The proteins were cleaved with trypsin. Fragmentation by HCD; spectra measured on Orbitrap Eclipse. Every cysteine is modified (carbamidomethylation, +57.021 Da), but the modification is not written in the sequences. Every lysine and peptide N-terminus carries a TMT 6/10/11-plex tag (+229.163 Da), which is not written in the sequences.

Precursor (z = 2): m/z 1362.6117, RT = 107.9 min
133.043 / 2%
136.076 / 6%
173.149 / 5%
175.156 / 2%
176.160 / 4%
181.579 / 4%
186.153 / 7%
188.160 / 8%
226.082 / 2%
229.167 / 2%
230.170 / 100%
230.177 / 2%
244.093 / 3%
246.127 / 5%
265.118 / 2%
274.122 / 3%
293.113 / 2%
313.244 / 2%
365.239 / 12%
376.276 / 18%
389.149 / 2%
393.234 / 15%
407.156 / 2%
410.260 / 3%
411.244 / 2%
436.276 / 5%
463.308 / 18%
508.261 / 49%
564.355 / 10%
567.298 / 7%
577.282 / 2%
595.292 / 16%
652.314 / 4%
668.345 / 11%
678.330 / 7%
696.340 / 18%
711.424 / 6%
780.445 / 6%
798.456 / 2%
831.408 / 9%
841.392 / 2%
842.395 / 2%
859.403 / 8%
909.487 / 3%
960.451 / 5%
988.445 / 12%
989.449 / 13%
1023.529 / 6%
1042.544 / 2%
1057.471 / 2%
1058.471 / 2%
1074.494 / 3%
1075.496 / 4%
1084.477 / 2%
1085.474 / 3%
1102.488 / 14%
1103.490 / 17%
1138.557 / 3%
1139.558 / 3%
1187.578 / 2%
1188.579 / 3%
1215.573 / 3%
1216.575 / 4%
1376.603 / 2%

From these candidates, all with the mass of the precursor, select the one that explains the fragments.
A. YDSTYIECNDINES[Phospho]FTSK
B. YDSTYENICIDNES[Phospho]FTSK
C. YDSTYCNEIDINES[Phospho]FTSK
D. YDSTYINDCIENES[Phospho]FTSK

The answer is B.

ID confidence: almost certain, 99%
Labelled peaks: [(376.276, "y1"), (463.308, "y2"), (564.355, "y3"), (711.424, "y4"), (393.234, "b1"), (508.261, "b2"), (595.292, "b3"), (696.340, "b4"), (859.403, "b5"), (988.445, "b6"), (1102.488, "b7"), (1215.573, "b8"), (780.445, "y5-H3PO4"), (909.487, "y6-H3PO4"), (989.449, "y6-H2O"), (1023.529, "y7-H3PO4"), (1103.490, "y7-H2O"), (1138.557, "y8-H3PO4"), (577.282, "b3-H2O"), (678.330, "b4-H2O"), (841.392, "b5-H2O"), (1084.477, "b7-H2O"), (365.239, "a1"), (567.298, "a3"), (668.345, "a4"), (831.408, "a5"), (960.451, "a6"), (1074.494, "a7"), (1187.578, "a8"), (226.082, "internal EN-H2O"), (244.093, "internal EN"), (246.127, "internal IC-CO"), (265.118, "internal TY"), (274.122, "internal IC"), (293.113, "internal YE"), (389.149, "internal CID"), (407.156, "internal YEN"), (133.043, "imm. C(cam)"), (136.076, "imm. Y"), (230.170, "whole tag"), (842.395, "b5-H2O 13C"), (1075.496, "a7 13C"), (1139.558, "y8-H3PO4 13C"), (1216.575, "b8 13C")]